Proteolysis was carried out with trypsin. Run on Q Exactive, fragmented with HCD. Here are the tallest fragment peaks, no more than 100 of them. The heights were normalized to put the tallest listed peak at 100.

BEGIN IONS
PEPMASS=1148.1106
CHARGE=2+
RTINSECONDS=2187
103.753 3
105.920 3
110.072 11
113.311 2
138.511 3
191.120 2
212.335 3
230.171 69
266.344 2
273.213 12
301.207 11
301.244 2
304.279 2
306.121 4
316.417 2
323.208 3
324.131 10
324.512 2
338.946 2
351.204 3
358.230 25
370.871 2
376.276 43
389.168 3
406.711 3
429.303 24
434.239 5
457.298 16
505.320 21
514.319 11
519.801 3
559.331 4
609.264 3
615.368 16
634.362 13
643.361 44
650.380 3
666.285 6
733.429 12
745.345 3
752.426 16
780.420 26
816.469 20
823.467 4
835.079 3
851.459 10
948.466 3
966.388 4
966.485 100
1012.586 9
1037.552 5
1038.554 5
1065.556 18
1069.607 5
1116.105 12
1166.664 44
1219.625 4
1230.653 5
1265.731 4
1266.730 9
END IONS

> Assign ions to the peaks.
376.28 is y1, 505.32 is y2, 634.36 is y3, 733.43 is y4, 1230.65 is y9, 301.21 is b1, 358.23 is b2, 457.30 is b3, 514.32 is b4, 643.36 is b5, 780.42 is b6, 851.46 is b7, 966.49 is b8, 1065.56 is b9, 1219.63 is b11, 816.47 is y5-CH4SO, 1012.59 is y7-CH4SO, 1069.61 is y8-CH4SO, 1166.66 is y9-CH4SO, 1265.73 is y10-CH4SO, 948.47 is b8-H2O, 273.21 is a1, 429.30 is a3, 615.37 is a5, 752.43 is a6, 823.47 is a7, 1037.55 is a9, 1116.11 is parent-CH4SO^2+, 306.12 is int. GEH-H2O, 324.13 is int. GEH, 351.20 is int. VPGP, 110.07 is imm(H), 230.17 is whole tag, 1038.55 is a9 M+1

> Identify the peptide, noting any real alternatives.
[+229.1629]-AGVGEHADVPGPVM[+15.9949]VEEK[+229.1629] (0.99)

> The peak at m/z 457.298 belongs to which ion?
The peak at m/z 457.298 is b3: the first 3 residues (AGV), charge 1+.